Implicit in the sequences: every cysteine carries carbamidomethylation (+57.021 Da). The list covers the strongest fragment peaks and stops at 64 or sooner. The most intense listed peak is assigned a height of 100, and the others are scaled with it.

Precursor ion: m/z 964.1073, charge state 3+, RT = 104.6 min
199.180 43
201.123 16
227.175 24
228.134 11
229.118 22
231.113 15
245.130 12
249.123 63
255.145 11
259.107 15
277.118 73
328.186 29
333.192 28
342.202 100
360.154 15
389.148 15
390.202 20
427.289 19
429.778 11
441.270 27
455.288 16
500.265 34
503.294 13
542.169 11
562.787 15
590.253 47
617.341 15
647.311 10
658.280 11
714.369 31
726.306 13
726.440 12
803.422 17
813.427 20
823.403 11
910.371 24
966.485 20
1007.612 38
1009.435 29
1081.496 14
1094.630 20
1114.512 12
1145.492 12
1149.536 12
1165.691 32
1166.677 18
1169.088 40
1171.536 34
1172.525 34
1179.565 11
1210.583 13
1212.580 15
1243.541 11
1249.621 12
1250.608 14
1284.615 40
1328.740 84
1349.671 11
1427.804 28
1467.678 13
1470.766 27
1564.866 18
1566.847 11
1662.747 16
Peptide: EFLIACIEDHSYETTDYWNGLWK (probable, 90%)
PTMs: only the fixed ones
Formula: C133H184N30O41S
Monoisotopic mass: 2889.2956 Da
Bonds covered: 7 of 22
Protein: F-actin-capping protein subunit alpha (JEQ12_014893, A0A6P3EB64)
Residues: 149-171
Organism: Ovis aries
Order not shown by the fragments: E1-F2, I4-H10, S11-D16, N19-L21, W22-K23
Peak identities: 333.192 is y2 | 617.341 is y5 | 803.422 is y6 | 966.485 is y7 | 1662.747 is y13 | 277.118 is b2 | 390.202 is b3 | 259.107 is b2-H2O | 249.123 is a2
Probable second peptide in the scan: IIDLVPWEDGSTHVYASPAILLPMPR, 3+, precursor 964.18. Ions: 227.175 is b2 | 342.202 is b3 | 455.288 is b4 | 500.265 is y4 | 1007.612 is y9 | 1328.740 is y12 | 1427.804 is y13 | 1564.866 is y14

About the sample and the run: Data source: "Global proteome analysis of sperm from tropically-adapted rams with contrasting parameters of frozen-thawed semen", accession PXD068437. Sample origin: Ovis aries. The sample: strain: hair sheep. Cleavage enzyme: trypsin. Recorded on Q Exactive Plus.